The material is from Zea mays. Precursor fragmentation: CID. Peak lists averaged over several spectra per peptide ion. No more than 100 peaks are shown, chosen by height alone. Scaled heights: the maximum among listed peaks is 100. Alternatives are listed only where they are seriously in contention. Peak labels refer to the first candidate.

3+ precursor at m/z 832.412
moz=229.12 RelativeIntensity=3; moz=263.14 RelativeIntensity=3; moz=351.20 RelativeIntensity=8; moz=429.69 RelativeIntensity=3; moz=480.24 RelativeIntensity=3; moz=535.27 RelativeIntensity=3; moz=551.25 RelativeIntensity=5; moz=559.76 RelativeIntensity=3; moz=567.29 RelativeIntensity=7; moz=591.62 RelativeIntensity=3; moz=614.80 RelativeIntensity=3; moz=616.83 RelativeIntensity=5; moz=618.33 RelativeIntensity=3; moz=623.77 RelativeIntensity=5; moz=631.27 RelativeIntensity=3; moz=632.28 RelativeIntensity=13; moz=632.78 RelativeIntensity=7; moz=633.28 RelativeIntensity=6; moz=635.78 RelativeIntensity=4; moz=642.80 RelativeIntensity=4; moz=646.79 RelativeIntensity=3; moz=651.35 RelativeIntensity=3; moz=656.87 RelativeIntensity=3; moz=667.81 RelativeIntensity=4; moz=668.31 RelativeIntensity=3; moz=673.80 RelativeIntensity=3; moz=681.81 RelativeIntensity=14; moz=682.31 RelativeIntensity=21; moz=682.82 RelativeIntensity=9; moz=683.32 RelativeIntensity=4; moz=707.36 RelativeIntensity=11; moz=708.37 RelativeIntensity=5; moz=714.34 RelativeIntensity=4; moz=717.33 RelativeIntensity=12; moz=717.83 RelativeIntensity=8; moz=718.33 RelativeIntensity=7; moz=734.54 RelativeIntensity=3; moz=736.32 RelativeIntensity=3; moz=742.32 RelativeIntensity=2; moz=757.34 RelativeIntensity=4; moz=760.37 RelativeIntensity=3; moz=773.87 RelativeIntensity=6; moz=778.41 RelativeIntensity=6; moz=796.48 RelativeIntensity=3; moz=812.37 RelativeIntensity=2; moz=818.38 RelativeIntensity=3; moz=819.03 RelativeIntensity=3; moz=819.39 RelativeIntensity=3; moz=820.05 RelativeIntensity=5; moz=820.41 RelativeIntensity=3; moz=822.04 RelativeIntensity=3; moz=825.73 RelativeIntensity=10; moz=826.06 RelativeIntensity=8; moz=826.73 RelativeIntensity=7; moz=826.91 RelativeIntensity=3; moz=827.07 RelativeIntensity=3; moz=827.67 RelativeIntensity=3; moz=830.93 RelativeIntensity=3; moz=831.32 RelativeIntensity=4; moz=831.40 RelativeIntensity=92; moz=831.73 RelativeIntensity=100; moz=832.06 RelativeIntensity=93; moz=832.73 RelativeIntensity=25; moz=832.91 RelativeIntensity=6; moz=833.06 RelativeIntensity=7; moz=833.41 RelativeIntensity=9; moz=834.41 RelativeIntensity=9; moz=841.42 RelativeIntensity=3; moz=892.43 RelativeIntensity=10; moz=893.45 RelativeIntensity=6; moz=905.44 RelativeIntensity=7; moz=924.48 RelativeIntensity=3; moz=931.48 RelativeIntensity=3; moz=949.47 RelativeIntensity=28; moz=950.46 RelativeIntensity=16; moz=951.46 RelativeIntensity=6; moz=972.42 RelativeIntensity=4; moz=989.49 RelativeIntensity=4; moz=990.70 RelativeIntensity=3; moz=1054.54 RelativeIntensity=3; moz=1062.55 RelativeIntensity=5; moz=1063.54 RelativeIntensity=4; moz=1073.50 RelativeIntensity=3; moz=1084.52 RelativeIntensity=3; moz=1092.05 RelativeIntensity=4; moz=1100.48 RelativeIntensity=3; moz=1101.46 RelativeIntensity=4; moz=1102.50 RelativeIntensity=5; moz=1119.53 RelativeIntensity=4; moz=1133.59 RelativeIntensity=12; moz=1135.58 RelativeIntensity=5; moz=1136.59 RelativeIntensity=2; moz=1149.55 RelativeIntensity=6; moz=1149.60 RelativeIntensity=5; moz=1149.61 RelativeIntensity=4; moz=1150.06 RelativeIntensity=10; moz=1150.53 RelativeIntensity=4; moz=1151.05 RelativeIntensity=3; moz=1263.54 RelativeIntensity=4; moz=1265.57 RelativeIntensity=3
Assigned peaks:
351.20  y(3)
480.24  y(4)
707.36  y(7)
778.41  y(8)
892.43  y(9)
949.47  y(10)
1062.55  y(11)
1133.59  y(12)
567.29  y(12)(2+)
616.83  y(13)(2+)
826.91  y(17)(2+)
263.14  b(2)
972.42  b(9)
1100.48  b(11)
1263.54  b(12)
632.28  b(12)(2+)
681.81  b(13)(2+)
717.33  b(14)(2+)
773.87  b(15)(2+)
760.37  y(8)-H2O
931.48  y(10)-H2O
818.38  y(17)-NH3(2+)
632.78  b(12)(2+)+i
633.28  b(12)(2+)+2i
682.31  b(13)(2+)+i
682.82  b(13)(2+)+2i
683.32  b(13)(2+)+3i
708.37  y(7)+i
717.83  b(14)(2+)+i
718.33  b(14)(2+)+2i
893.45  y(9)+i
950.46  y(10)+i
951.46  y(10)+2i
1063.54  y(11)+i
Peptide: VYHLDSGAEGAYVALGNAGVAEFGK
Estimated probability: 99%
Mods: none; Calculated mass: 2494.2129 Da; Residues the ladder does not order: V1-Y2, H3-A8, G10-A11, G19-A21, F23-K25